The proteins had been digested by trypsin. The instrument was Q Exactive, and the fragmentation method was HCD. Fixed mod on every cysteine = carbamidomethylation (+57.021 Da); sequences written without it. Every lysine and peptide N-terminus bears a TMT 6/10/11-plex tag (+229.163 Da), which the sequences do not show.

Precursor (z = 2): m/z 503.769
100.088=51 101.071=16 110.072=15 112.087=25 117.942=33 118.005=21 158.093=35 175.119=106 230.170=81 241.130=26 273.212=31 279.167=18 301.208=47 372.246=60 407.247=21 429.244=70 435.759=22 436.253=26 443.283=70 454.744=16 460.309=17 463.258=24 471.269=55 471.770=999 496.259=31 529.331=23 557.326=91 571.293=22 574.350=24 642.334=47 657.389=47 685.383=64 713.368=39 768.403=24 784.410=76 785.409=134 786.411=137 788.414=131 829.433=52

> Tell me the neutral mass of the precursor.
Mass (neutral) 1005.523 Da, computed as (m/z − 1.00728) × 2.

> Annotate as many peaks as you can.
  175.119 y1+
  301.208 b1+
  372.246 b2+
  443.283 b3+
  557.326 b4+
  685.383 b5+
  158.093 y1-NH3+
  571.293 y5-CH4SO+
  642.334 y6-CH4SO+
  273.212 a1+
  529.331 a4+
  657.389 a5+
  471.770 parent-CH4SO++
  101.071 Imm-Q
  112.087 Imm-R-NH3
  230.170 intact tag

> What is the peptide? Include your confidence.
- AAANQM(ox)R (confidence 99%)

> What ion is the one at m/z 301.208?
At m/z 301.208 the ion is b1+, which denotes the first residue (A), charge 1+.